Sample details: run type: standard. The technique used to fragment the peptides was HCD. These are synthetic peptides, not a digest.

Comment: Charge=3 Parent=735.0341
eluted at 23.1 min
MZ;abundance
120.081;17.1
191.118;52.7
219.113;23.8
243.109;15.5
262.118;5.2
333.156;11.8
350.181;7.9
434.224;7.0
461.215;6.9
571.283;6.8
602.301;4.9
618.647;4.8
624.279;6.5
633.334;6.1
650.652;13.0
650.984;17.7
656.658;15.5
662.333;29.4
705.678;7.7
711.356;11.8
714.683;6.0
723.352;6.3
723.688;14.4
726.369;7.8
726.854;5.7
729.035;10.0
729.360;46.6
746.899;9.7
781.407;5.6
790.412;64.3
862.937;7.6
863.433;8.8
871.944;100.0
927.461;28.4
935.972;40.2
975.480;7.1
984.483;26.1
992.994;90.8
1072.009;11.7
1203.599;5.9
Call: AFNQYSNLTTHNKIHTGEK
Estimated confidence: almost certain, 99%
Mods: none | Cleavages seen: 9 of 18 | Observed mass: 2202.080 Da | Residues whose order the peaks leave open: N7-L8, T9-I14, T16-K19
Labelled peaks:
m/z 120.081: Imm-F
m/z 191.118: a2
m/z 219.113: b2
m/z 243.109: internal-NQ
m/z 262.118: internal-FN
m/z 333.156: b3
m/z 434.224: y4
m/z 461.215: b4
m/z 571.283: y5
m/z 624.279: b5
m/z 633.334: y11²⁺
m/z 662.333: y17³⁺
m/z 711.356: y18³⁺
m/z 729.035: precursor-H2O³⁺
m/z 729.360: precursor-NH3³⁺
m/z 746.899: y13²⁺
m/z 781.407: y14-H2O²⁺
m/z 790.412: y14²⁺
m/z 862.937: y15-H2O²⁺
m/z 863.433: y15-NH3²⁺
m/z 871.944: y15²⁺
m/z 984.483: y17-NH3²⁺
m/z 992.994: y17²⁺